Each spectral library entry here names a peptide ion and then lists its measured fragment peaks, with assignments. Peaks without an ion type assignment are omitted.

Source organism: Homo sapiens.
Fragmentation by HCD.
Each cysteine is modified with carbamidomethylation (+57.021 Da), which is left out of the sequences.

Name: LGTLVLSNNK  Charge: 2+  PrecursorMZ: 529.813
129.103 36 y1-18
130.086 14 y1-17
143.118 11 a2
147.113 13 y1
171.113 16 b2
254.150 31 b3-18
261.156 12 y2
272.160 41 b3
357.250 13 a4
358.172 5 y3-17
367.234 19 b4-18
371.229 15 int GTLV
375.199 17 y3
385.247 5 b4
435.756 7 y8-18^2
462.231 55 y4
464.265 6 y9-18^2
466.303 10 b5-18
520.806 4 prec-18^2
521.311 5 prec-18^2 M+1
575.316 100 y5
674.384 100 y6
787.471 28 y7
888.512 10 y8
927.524 6 y9-18
945.538 26 y9
Match probability: 0.99